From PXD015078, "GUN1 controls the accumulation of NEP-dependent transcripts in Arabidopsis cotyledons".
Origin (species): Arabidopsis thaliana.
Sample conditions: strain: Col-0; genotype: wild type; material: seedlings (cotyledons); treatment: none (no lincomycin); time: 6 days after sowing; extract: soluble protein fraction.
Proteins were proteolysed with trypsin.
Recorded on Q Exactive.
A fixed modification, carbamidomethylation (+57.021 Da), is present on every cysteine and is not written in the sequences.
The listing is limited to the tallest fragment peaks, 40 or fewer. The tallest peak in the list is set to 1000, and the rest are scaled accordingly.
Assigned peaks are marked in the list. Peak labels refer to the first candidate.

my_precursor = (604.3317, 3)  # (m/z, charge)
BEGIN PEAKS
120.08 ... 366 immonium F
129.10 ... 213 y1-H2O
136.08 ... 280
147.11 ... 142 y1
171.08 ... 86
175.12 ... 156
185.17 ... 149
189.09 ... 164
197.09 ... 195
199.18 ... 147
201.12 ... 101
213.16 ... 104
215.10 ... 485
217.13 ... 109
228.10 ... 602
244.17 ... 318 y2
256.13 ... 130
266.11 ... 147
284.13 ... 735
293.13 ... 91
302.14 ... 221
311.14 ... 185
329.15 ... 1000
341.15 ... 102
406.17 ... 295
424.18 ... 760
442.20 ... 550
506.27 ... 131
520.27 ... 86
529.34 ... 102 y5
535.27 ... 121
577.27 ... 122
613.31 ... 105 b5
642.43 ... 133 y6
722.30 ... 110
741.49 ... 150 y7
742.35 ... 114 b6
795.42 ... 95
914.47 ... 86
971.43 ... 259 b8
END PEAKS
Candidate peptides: {"HFQSLENDVVLATIPK": 0.99}
Modified residues: none | Molecular formula: C82H131N21O25 | Calculated mass: 1809.9625 Da | Precursor mass error: +5.9 ppm | Explained intensity: 20% | Backbone bonds with an ion: 8 of 15 | Neutral mass: 1809.973 Da | Stretches of unproven order: H1-L5, N7-D8, A12-I14